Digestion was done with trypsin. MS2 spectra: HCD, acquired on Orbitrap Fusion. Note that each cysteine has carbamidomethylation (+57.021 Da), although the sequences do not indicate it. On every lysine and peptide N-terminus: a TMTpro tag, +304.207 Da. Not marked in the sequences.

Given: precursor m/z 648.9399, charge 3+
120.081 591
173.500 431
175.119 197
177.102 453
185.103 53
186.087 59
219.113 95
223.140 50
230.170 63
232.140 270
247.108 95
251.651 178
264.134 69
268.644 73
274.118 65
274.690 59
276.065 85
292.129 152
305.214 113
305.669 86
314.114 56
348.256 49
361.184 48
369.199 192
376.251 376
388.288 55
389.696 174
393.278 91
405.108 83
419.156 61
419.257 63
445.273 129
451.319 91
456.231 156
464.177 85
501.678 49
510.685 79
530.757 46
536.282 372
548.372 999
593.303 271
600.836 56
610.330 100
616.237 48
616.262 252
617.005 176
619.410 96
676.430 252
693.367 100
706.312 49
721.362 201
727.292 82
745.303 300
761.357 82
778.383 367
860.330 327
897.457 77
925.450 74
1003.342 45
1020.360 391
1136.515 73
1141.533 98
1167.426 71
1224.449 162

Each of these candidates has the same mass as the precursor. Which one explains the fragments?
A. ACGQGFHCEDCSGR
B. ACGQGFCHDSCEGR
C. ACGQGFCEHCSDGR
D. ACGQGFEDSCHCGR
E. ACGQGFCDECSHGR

Final answer: E, ACGQGFCDECSHGR. b and y ion matches: 12 for A, 14 for B, 13 for C, 12 for D and 18 for E.

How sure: 0.99
Peak assignments: F immonium at 120.081; y1 at 175.119; y3(2+) at 185.103; internal-GQ at 186.087; y2 at 232.140; internal-CD at 276.065; whole tag at 305.214; a1 at 348.256; y3 at 369.199; b1 at 376.251; internal-CDE at 405.108; y4 at 456.231; y8-H2O(2+) at 501.678; y8(2+) at 510.685; b2 at 536.282; b3 at 593.303; y5 at 616.262; a4 at 693.367; b4 at 721.362; y6-H2O at 727.292; y6 at 745.303; b5-NH3 at 761.357; b5 at 778.383; y7 at 860.330; a6 at 897.457; b6 at 925.450; y8-NH3 at 1003.342; y8 at 1020.360; y9 at 1167.426; y10 at 1224.449